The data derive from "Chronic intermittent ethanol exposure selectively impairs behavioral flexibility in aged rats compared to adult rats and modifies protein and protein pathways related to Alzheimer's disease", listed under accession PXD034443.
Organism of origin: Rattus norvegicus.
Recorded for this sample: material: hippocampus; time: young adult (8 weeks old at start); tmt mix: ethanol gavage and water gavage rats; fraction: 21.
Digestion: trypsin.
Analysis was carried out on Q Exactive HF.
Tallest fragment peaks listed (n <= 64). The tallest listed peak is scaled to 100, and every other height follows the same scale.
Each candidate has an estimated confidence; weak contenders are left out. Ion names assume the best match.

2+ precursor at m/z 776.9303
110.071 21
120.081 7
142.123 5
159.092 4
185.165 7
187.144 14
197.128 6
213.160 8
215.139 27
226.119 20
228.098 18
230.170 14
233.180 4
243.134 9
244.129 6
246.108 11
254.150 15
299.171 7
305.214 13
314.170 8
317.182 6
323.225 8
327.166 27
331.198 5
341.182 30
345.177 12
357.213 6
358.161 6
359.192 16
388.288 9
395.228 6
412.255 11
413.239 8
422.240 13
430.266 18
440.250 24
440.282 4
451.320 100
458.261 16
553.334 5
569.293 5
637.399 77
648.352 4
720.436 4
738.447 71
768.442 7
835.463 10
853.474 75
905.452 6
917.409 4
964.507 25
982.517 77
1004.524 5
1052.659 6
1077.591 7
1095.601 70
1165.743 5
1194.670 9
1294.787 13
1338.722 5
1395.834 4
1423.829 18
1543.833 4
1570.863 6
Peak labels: 451.32 -> y1 +K[TMTpro]; 637.40 -> y2 +W; 738.45 -> y3 +T; 853.47 -> y4 +D; 982.52 -> y5 +E; 1095.60 -> y6 +L; 1194.67 -> y7 +V; 1338.72 -> y9 +GS; 215.14 -> b2 +LT; 359.19 -> b4 +GS; 458.26 -> b5 +V; 720.44 -> y3-18; 835.46 -> y4-18; 964.51 -> y5-18; 1077.59 -> y6-18; 197.13 -> b2-18; 254.15 -> b3-18; 341.18 -> b4-18; 440.25 -> b5-18; 553.33 -> b6-18; 187.14 -> a2; 331.20 -> a4; 430.27 -> a5; 185.17 -> internal VL-28; 213.16 -> internal VL; 226.12 -> internal GSV-18; 228.10 -> internal TGS-18; 243.13 -> internal LE; 244.13 -> internal GSV; 246.11 -> internal TGS; 345.18 -> internal TGSV; 357.21 -> internal GSVL; 358.16 -> internal LED; 159.09 -> immonium W; 305.21 -> cleaved tag
Top hit: LTGSVLEDTWK[TMTpro]
Estimated probability: 99%
Chemical formula: C64[13C]7H114N14[15N]2O22 | Precursor error: -0.6 ppm | Matched intensity: 77% | Backbone bonds with an ion: 8 of 10 | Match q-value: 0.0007 | Protein: Polyadenylate-binding protein-interacting protein 1 (Paip1, A0A0G2JVP5) | Protein positions: 372-382 | Protein's organism: Rattus norvegicus | Observed mass: 1551.846 Da